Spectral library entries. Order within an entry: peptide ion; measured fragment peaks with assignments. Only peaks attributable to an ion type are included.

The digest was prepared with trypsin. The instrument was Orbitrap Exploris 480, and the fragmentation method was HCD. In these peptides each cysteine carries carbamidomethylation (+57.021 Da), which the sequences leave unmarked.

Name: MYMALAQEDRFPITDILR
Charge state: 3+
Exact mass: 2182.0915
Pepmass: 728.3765
#m/z, intensidad, asignación
120.080, 2993, imm(F)
136.075, 3972, imm(Y)
175.118, 1926, y1
267.113, 8687, a2
295.109, 4309, b2
401.283, 2825, y3
426.149, 2530, b3
565.832, 2167, y9++
687.870, 1093, y11++
751.900, 2944, y12++
787.415, 6985, y13++
843.957, 4358, y14++
844.461, 5275, y14++ 13C
879.471, 8280, y15++
944.994, 9999, y16++
1026.511, 3179, y17++
END
Confidence: probable, 90%

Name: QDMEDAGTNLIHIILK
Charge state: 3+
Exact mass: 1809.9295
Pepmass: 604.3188
#m/z, intensidad, asignación
129.101, 4697, y1-H2O
130.085, 3451, y1-NH3
147.112, 8833, y1
226.081, 2312, b2-H2O
244.091, 4501, b2
245.077, 2155, internal ED
251.148, 1499, internal IH
260.194, 4217, y2
358.104, 4547, b3-NH3
364.232, 3403, internal LIH
373.280, 3518, y3
376.117, 3545, internal DME
477.312, 3830, internal LIHI
486.360, 1845, y4
561.350, 4355, y10++
596.873, 5820, y11++
598.309, 5394, precursor-H2O+++
601.189, 1807, b5-H2O
623.419, 9999, y5
654.772, 2281, b12-NH3++
672.228, 2519, b6-H2O
729.240, 1686, b7-H2O
736.501, 6913, y6
849.580, 2498, y7
944.339, 2511, b9-H2O
963.629, 3153, y8
END
Confidence: secure, 99%

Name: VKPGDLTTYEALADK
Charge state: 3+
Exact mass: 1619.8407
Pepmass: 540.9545
#m/z, intensidad, asignación
129.101, 9999, y1-H2O
130.085, 731, y1-NH3
136.074, 4504, imm(Y)
147.111, 1911, y1
228.168, 1041, b2
262.139, 1701, y2
270.105, 2810, internal PGD
333.175, 1459, y3
446.258, 1570, y4
517.294, 2590, y5
646.336, 2627, y6
809.400, 2066, y7
910.451, 1952, y8
END
Confidence: secure, 99%